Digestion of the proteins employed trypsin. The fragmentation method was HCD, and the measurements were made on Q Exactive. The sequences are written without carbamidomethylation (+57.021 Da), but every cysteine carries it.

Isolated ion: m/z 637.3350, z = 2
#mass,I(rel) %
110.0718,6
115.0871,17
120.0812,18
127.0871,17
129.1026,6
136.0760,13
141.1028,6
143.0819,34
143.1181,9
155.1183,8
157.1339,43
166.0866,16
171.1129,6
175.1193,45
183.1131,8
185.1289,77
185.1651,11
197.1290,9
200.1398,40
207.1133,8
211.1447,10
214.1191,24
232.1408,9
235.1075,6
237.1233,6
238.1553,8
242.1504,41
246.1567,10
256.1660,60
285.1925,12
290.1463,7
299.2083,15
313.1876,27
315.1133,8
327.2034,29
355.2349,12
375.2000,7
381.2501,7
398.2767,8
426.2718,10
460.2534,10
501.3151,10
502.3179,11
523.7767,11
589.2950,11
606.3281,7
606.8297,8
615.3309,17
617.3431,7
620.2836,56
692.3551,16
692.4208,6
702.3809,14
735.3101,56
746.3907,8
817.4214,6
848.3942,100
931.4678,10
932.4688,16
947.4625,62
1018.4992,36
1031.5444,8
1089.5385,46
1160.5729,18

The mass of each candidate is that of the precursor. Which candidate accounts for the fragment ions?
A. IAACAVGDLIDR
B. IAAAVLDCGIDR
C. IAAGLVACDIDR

IAAAVLDCGIDR, listed as B. b and y ions with a match: 7 for A, 14 for B and 10 for C.

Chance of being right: 99%
Ions assigned: 115.0871 (internal AA-CO); 143.0819 (internal AA); 143.1181 (internal AV-CO); 157.1339 (a(2)); 171.1129 (internal AV); 175.1193 (y(1)); 185.1289 (b(2)); 214.1191 (internal AAA); 238.1553 (b(3)-H2O); 242.1504 (internal AAV); 256.1660 (b(3)); 290.1463 (y(2)); 299.2083 (a(4)); 313.1876 (internal AAAV); 327.2034 (b(4)); 355.2349 (internal AAVL); 398.2767 (a(5)); 426.2718 (b(5)); 460.2534 (y(4)); 620.2836 (y(5)); 735.3101 (y(6)); 848.3942 (y(7)); 947.4625 (y(8)); 1018.4992 (y(9)); 1089.5385 (y(10)); 1160.5729 (y(11))